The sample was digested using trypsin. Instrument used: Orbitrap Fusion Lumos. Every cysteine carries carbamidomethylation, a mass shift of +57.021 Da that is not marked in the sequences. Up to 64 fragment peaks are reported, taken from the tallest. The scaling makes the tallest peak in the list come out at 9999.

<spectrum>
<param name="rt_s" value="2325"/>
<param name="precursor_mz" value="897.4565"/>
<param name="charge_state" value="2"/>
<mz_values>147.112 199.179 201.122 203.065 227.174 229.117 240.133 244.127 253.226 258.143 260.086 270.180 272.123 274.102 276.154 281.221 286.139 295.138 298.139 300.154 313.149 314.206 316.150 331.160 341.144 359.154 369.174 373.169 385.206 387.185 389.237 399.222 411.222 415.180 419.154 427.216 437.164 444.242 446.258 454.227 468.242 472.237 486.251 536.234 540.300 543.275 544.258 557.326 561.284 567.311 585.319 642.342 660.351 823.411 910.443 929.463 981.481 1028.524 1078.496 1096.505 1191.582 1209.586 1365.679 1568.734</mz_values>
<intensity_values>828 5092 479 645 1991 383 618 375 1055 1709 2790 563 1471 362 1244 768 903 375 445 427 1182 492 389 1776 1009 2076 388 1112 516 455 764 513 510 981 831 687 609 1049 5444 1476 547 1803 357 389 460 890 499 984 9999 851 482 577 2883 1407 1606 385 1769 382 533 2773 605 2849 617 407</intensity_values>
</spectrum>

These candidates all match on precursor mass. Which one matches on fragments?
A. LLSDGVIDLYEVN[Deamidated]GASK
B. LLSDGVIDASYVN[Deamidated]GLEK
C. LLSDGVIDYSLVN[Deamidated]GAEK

B, namely LLSDGVIDASYVN[Deamidated]GLEK. The b and y ions that match come to 9 for A, 16 for B and 10 for C.

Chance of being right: 0.99
Identified fragments: 147.112 -> y1, 199.179 -> a2, 201.122 -> int(LS), 203.065 -> int(SD), 227.174 -> b2, 229.117 -> int(ID), 258.143 -> y2-H2O, 260.086 -> int(SDG), 270.180 -> int(GVI), 272.123 -> int(DGV), 274.102 -> int(DAS), 276.154 -> y2, 286.139 -> int(N[Deamidated]GL), 298.139 -> int(LSD-H2O), 300.154 -> int(IDA), 314.206 -> b3, 316.150 -> int(LSD), 359.154 -> int(SDGV), 373.169 -> int(LSDG), 385.206 -> int(DGVI), 387.185 -> int(IDAS), 389.237 -> y3, 399.222 -> int(VIDA), 411.222 -> b4-H2O, 415.180 -> int(N[Deamidated]GLE), 437.164 -> int(DASY), 446.258 -> y4, 468.242 -> b5-H2O, 486.251 -> b5, 543.275 -> y5-H2O, 544.258 -> y5-NH3, 557.326 -> a6, 561.284 -> y5, 567.311 -> b6-H2O, 585.319 -> b6, 642.342 -> y6-H2O, 660.351 -> y6, 823.411 -> y7, 910.443 -> y8, 981.481 -> y9, 1078.496 -> y10-H2O, 1096.505 -> y10, 1191.582 -> y11-H2O, 1209.586 -> y11, 1365.679 -> y13